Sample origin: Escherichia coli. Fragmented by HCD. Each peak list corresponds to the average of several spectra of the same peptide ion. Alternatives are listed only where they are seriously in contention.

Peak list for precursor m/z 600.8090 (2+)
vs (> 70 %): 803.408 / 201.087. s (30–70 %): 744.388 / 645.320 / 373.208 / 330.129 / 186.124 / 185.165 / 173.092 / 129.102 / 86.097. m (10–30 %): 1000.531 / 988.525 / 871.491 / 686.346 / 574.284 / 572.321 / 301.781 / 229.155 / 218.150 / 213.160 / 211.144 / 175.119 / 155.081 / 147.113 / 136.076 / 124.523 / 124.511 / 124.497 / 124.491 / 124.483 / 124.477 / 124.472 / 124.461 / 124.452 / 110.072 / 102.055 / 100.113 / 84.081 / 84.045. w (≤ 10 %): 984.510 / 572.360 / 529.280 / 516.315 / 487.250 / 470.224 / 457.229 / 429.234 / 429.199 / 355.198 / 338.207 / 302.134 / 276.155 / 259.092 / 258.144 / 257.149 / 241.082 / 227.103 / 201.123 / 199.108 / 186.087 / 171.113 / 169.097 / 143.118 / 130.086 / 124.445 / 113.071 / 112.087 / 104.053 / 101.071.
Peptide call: AEEI(me)VASNPEK (99%)
Modified residues: methylation on I4
Formula: C51H85N13O20
Intensity explained: 57%
Protein: Cysteine synthase A (cysK, P0ABK5)
Species: Escherichia coli
Peak assignments: 147.113 y1, 276.155 y2, 373.208 y3, 487.250 y4, 574.284 y5, 645.320 y6, 744.388 y7, 871.491 y8, 1000.531 y9, 201.087 b2, 330.129 b3, 457.229 b4, 129.102 y1-H2O, 130.086 y1-NH3, 258.144 y2-H2O, 355.198 y3-H2O, 470.224 y4-NH3, 173.092 a2, 302.134 a3, 429.234 a4, 143.118 int(VA-CO), 171.113 int(VA), 199.108 int(PE-CO), 227.103 int(PE), 229.155 int(EI(me)-CO), 241.082 int(EE-H2O), 257.149 int(EI(me)), 259.092 int(EE), 84.045 imm E-H2O, 84.081 imm K-NH3, 86.097 imm L/I, 102.055 imm E